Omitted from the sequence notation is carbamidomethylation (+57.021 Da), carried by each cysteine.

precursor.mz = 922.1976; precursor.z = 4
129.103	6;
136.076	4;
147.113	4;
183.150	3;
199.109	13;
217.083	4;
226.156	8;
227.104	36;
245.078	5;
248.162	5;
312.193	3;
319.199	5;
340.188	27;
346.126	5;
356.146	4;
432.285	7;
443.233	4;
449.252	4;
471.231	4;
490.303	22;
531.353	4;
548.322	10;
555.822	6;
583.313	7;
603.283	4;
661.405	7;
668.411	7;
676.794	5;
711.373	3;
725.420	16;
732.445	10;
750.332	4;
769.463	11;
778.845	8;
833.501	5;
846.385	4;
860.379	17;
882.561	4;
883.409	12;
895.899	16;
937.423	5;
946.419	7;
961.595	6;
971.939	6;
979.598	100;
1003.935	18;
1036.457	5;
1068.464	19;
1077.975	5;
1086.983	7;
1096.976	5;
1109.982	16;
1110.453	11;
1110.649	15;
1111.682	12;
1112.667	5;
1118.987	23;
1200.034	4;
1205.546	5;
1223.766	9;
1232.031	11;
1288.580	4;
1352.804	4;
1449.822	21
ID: KPEEVGAGDQGHM(ox)FGYATDETPELMPLTHVLATK (possible); KPEDIGAGDQGHM(ox)FGYATDETPELMPLTHVLATK (possible)
More than one sequence is compatible with the scan.
Neutral mass: 3684.761 Da
Matched peaks for the leading candidate:
  147.113 y1
  248.162 y2
  319.199 y3
  432.285 y4
  531.353 y5
  668.411 y6
  769.463 y7
  979.598 y9
  490.303 y9 2+
  1110.649 y10
  555.822 y10 2+
  1449.822 y13
  725.420 y13 2+
  226.156 b2
  583.313 b5
  711.373 b7
  883.409 b9
  1205.546 b12
  603.283 b12 2+
  676.794 b13 2+
  750.332 b14 2+
  778.845 b15 2+
  860.379 b16 2+
  895.899 b17 2+
  946.419 b18 2+
  1003.935 b19 2+
  1068.464 b20 2+
  1118.987 b21 2+
  1232.031 b23 2+
  1288.580 b24 2+
  129.103 y1-H2O
  961.595 y9-H2O
  937.423 b18-H2O 2+
  1109.982 b21-H2O 2+
  1110.453 b21-NH3 2+
  199.109 int. TP
  217.083 int. TD
  227.104 int. PE
  245.078 int. DE
  312.193 int. PLT
  340.188 int. PEL
  346.126 int. TDE
  356.146 int. PEE
  443.233 int. MPLT
  449.252 int. PLTH
  471.231 int. PELM
  548.322 int. PLTHV
  661.405 int. PLTHVL
  136.076 immonium Y

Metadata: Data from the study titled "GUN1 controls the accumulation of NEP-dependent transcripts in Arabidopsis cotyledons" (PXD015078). The sample comes from Arabidopsis thaliana. The sample: strain: Col-0; genotype: wild type; material: seedlings (cotyledons); treatment: lincomycin; time: 6 days after sowing; extract: soluble protein fraction. Protease used: trypsin. Spectrometer: Q Exactive.